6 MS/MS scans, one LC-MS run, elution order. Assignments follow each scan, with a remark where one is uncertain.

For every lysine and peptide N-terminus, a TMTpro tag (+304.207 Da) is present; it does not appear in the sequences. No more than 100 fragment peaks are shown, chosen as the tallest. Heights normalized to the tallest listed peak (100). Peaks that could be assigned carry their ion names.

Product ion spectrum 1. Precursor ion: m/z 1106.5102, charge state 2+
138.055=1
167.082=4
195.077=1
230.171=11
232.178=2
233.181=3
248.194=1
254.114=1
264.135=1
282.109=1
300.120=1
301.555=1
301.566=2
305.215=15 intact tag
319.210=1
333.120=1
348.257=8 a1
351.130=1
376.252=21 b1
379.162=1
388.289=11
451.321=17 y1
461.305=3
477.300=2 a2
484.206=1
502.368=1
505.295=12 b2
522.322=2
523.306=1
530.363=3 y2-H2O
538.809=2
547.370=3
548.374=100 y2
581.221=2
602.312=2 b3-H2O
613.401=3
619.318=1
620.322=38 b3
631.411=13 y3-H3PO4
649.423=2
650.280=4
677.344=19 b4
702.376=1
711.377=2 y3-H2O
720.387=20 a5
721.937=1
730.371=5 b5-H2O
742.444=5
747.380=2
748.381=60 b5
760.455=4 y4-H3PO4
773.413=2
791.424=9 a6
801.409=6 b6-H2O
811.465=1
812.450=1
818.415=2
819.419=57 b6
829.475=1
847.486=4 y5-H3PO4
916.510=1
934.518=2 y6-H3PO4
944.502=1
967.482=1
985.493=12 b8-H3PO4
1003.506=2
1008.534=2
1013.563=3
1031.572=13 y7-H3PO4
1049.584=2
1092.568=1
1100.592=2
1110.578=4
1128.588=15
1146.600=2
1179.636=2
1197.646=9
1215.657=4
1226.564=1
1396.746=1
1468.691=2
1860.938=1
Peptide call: AEDGAAPS(+79.97)PSSET(+79.97)PK (probable, 90%) or AEDGAAPS(+79.97)PSS(+79.97)ETPK (outside chance, 5%)
These differ only in where the modification sits.
Monoisotopic mass: 2210.9995 Da; Precursor mass error: +2.9 ppm; Protein: Myristoylated alanine-rich C-kinase substrate (Marcks, P26645); Species: Mus musculus; Neutral mass: 2211.006 Da; Stretches of unproven order: P7-T13

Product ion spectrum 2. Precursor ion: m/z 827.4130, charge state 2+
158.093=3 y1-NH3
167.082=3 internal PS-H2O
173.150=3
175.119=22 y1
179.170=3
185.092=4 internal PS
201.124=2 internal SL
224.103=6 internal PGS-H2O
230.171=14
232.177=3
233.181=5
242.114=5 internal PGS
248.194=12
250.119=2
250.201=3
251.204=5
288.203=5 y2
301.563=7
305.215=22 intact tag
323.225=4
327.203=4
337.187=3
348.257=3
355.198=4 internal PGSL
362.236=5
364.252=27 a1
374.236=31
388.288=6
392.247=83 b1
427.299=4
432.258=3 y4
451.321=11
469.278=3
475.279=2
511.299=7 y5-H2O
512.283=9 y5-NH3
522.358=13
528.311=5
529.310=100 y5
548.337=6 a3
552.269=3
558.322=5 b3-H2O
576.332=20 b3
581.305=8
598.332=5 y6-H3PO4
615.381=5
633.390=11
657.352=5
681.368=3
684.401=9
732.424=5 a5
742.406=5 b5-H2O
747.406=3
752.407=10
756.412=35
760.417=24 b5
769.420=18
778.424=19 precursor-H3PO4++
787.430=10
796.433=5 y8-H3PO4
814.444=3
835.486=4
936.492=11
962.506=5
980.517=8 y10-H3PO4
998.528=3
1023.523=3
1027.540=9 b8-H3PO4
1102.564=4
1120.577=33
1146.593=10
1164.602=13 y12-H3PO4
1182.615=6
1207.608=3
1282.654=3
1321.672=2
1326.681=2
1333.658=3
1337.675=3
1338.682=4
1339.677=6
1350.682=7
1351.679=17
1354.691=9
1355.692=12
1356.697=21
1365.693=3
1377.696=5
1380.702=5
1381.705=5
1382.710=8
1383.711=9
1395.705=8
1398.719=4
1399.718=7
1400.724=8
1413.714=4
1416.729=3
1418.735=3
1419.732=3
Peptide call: SPSPSPTS(+79.97)PGSLR (probable, 95%)
Monoisotopic mass: 1652.8096 Da; Precursor mass error: +1.1 ppm; Protein: Serine/threonine-protein kinase DCLK1 (Dclk1, Q9JLM8); Species: Mus musculus; Neutral mass: 1652.811 Da; Stretches of unproven order: P2-S3, P4-S5, P6-S8, G10-S11

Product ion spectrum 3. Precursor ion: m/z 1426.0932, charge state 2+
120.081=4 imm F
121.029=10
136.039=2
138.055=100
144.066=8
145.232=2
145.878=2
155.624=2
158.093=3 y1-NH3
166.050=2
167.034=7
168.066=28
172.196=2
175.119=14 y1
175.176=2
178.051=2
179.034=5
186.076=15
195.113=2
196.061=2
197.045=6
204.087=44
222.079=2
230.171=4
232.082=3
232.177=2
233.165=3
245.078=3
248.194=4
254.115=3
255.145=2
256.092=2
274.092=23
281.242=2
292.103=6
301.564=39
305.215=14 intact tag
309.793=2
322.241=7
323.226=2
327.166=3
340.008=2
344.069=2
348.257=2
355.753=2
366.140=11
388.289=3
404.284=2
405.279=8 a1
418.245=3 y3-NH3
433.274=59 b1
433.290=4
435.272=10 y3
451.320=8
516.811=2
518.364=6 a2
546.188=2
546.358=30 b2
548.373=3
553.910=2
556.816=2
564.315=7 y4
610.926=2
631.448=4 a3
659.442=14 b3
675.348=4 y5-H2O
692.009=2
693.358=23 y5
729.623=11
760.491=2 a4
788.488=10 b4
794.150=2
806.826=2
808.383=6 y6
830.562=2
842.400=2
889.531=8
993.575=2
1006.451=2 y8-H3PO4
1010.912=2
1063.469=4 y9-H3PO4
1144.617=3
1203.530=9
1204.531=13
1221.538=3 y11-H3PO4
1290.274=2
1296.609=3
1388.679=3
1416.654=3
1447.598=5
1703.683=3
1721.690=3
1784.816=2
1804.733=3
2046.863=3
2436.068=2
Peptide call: QIIEM(+15.99)S(+79.97)ADEDASGS(+79.97)EDEEFIR (probable, 90%)
Monoisotopic mass: 2850.1516 Da; Precursor mass error: +7.1 ppm; Protein: Protein piccolo (Pclo, Q9QYX7); Species: Mus musculus; Neutral mass: 2850.172 Da; Stretches of unproven order: M5-E15, F19-I20

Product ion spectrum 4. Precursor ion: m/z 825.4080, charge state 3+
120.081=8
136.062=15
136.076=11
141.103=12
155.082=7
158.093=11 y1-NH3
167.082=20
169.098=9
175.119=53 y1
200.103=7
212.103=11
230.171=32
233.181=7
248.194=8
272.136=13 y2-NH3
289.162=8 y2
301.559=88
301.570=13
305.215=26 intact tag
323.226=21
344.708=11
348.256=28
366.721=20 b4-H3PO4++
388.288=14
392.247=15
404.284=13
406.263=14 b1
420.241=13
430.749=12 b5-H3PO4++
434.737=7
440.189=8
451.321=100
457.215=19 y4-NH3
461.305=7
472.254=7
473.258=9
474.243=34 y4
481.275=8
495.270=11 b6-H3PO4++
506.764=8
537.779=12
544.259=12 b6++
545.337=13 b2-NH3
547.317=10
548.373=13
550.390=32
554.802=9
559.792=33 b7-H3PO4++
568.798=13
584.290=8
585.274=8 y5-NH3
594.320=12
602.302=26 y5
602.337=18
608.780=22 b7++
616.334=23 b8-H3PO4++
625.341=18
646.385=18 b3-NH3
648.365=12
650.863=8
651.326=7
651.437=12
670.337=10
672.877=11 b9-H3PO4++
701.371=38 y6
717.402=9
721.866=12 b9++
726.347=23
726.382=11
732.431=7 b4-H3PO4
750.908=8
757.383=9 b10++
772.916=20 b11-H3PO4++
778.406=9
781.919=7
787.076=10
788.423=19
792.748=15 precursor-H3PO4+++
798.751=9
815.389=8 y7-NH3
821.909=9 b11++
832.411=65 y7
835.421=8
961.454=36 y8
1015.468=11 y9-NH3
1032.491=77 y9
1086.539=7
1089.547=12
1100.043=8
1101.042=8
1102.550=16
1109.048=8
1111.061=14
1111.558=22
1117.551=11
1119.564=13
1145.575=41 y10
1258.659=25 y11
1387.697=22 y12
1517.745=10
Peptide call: TRTS(+79.97)QEELLAEMVQGQNR (probable, 90%) or TRT(+79.97)SQEELLAEMVQGQNR (outside chance, 5%)
These differ only in where the modification sits.
Monoisotopic mass: 2473.1957 Da; Precursor mass error: +2.6 ppm; Protein: Zinc finger CCCH domain-containing protein 14 (Zc3h14, Q8BJ05); Species: Mus musculus; Neutral mass: 2473.202 Da; Stretches of unproven order: R2-E6, G15-Q16

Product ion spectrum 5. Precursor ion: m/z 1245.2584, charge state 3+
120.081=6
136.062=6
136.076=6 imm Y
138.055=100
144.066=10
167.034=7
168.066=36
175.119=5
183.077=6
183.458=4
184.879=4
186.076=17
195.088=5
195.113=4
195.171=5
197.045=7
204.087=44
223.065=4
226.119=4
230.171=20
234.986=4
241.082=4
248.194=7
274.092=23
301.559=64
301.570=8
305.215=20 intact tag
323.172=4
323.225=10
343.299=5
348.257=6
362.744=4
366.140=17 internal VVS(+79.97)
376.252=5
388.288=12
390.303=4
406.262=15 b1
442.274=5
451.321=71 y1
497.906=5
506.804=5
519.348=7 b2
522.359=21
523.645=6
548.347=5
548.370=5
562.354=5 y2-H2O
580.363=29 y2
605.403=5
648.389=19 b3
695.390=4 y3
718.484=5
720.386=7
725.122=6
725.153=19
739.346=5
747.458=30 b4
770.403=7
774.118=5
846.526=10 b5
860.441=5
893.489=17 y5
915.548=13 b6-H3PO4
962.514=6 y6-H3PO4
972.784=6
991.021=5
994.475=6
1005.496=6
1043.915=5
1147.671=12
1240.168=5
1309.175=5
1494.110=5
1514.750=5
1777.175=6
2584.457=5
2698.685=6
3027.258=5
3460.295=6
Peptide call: TLEVVS(+79.97)PSQSVTGSAGHTPYYQS(+79.97)PTDEK (uncertain, 55%) or TLEVVS(+79.97)PSQSVTGSAGHT(+79.97)PYYQSPTDEK (outside chance, 5%) or TLEVVS(+79.97)PS(+79.97)QSVTGSAGHTPYYQSPTDEK (outside chance, 5%) or TLEVVS(+79.97)PSQS(+79.97)VTGSAGHTPYYQSPTDEK (outside chance, 5%)
These differ only in where the modification sits.
Neutral mass: 3732.753 Da

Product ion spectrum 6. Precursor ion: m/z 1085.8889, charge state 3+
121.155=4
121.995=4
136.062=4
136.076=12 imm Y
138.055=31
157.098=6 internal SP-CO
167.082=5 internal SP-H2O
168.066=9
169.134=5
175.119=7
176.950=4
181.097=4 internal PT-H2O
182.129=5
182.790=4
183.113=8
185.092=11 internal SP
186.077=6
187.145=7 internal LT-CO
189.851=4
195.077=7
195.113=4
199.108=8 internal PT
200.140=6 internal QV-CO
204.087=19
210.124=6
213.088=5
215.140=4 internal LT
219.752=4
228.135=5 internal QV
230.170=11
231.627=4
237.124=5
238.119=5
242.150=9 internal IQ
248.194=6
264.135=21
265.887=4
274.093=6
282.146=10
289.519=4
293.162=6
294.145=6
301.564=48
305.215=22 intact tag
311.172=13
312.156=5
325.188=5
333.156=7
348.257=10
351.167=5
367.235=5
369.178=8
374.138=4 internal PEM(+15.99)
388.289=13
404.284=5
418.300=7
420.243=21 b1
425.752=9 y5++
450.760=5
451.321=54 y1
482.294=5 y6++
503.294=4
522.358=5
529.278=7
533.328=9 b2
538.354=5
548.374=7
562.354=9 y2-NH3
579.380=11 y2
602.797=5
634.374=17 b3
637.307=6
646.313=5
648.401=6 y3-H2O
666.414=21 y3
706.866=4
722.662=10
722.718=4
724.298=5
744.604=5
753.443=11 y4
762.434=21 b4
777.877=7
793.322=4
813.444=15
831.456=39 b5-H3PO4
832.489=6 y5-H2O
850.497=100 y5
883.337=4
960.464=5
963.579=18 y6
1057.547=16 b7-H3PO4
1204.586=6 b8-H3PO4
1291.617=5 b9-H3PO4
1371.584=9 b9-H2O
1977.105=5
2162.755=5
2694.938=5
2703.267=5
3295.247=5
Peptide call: DLTQS(+79.97)PEM(+15.99)SPTTIQVTYLPSSQK (secure, 99%)
Monoisotopic mass: 3254.6279 Da; Precursor mass error: +5.2 ppm; Neutral mass: 3254.645 Da; Stretches of unproven order: S5-Y17

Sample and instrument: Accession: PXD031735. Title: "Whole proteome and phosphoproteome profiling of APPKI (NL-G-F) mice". Sample from Mus musculus. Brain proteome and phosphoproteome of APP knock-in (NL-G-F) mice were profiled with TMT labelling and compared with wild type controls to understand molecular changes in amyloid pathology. Conditions of this sample: material: brain. Proteins were cut into peptides with trypsin. The peptide ions were fragmented by HCD; the mass spectrometer was Q Exactive HF.